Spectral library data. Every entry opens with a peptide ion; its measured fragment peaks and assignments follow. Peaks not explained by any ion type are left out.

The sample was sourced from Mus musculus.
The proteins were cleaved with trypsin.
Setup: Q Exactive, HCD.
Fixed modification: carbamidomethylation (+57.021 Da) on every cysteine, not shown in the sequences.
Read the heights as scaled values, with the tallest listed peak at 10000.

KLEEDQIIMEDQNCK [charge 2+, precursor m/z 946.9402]
    m/z 129.102: 10000 y1-H2O
    m/z 130.087: 2344 y1-NH3
    m/z 147.113: 3035 y1
    m/z 224.176: 1282 b2-H2O
    m/z 244.093: 1799 DQ internal
    m/z 307.143: 4995 y2
    m/z 353.219: 1517 b3-H2O
    m/z 371.229: 1409 b3
    m/z 373.134: 1622 EDQ internal
    m/z 404.160: 2145 y3-NH3
    m/z 421.186: 3167 y3
    m/z 502.178: 1027 EEDQ internal
    m/z 532.216: 3064 y4-NH3
    m/z 615.294: 2668 b5
    m/z 647.252: 1092 y5-NH3
    m/z 664.272: 4475 y5
    m/z 726.334: 1279 b6-NH3
    m/z 743.363: 1181 b6
    m/z 793.312: 2847 y6
    m/z 828.452: 1849 a7
    m/z 856.443: 3457 b7
    m/z 924.355: 6338 y7
    m/z 969.531: 2583 b8
    m/z 1037.439: 5415 y8
    m/z 1150.531: 1689 y9
    m/z 1261.555: 1127 y10-NH3
Confidence: near certain

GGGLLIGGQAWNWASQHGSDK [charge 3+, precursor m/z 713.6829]
    m/z 129.102: 1921 y1-H2O
    m/z 147.113: 2372 y1
    m/z 159.092: 3762 Imm-W
    m/z 172.072: 2133 b3
    m/z 228.135: 1875 GGL internal
    m/z 243.109: 4631 GGQ internal
    m/z 257.160: 10000 a4
    m/z 285.156: 6899 b4
    m/z 314.146: 3184 GGQA internal
    m/z 370.245: 6426 a5
    m/z 398.241: 3699 b5
    m/z 406.193: 3372 y4
    m/z 543.252: 4617 y5
    m/z 654.283: 1488 y6-NH3
    m/z 758.343: 4321 y7
    m/z 829.379: 5005 y8
    m/z 1015.461: 4014 y9
    m/z 1129.504: 5161 y10
    m/z 1315.590: 2517 y11
Confidence: near certain

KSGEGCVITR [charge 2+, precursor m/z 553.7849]
    m/z 133.043: 461 Imm-C(cam)
    m/z 158.092: 477 y1-NH3
    m/z 175.119: 3259 y1
    m/z 276.167: 454 y2
    m/z 705.370: 3169 y6
    m/z 834.419: 438 y7
    m/z 891.436: 4609 y8
    m/z 960.458: 1200 y9-H2O
    m/z 978.467: 10000 y9
Confidence: near certain

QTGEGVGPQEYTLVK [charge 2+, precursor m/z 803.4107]
    m/z 129.102: 9341 y1-H2O
    m/z 130.086: 2094 y1-NH3
    m/z 136.076: 3108 Imm-Y
    m/z 147.113: 3762 y1
    m/z 187.071: 5547 GE internal
    m/z 212.103: 2244 b2-H2O
    m/z 213.087: 1680 b2-NH3
    m/z 226.118: 3003 PQ internal
    m/z 230.113: 1882 b2
    m/z 244.093: 7983 GEG internal
    m/z 246.181: 2588 y2
    m/z 355.162: 2448 PQE internal
    m/z 398.164: 1615 b4-H2O
    m/z 412.182: 2423 GPQE internal
    m/z 456.174: 1760 b5-NH3
    m/z 460.313: 2524 y4
    m/z 554.256: 2485 b6-H2O
    m/z 623.376: 1953 y5
    m/z 752.423: 1688 y6
    m/z 965.439: 1599 b10-H2O
    m/z 977.531: 3330 y8
    m/z 1034.553: 10000 y9
    m/z 1115.604: 1731 y10-H2O
    m/z 1190.646: 2272 y11
    m/z 1376.721: 2754 y13
Confidence: near certain

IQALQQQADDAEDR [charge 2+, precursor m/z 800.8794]
    m/z 158.093: 745 y1-NH3
    m/z 175.119: 6326 y1
    m/z 200.104: 1229 QA internal
    m/z 225.123: 1978 b2-NH3
    m/z 242.150: 10000 b2
    m/z 290.146: 2497 y2
    m/z 296.160: 731 b3-NH3
    m/z 313.187: 8722 b3
    m/z 490.225: 5644 y4
    m/z 605.253: 4151 y5
    m/z 720.281: 1472 y6
    m/z 791.314: 3216 y7
    m/z 901.364: 643 y8-H2O
    m/z 902.348: 1608 y8-NH3
    m/z 919.377: 3128 y8
    m/z 1029.415: 1265 y9-H2O
    m/z 1030.406: 3331 y9-NH3
    m/z 1047.441: 3403 y9
    m/z 1175.493: 3690 y10
    m/z 1288.572: 3485 y11
    m/z 1359.620: 6406 y12
Confidence: near certain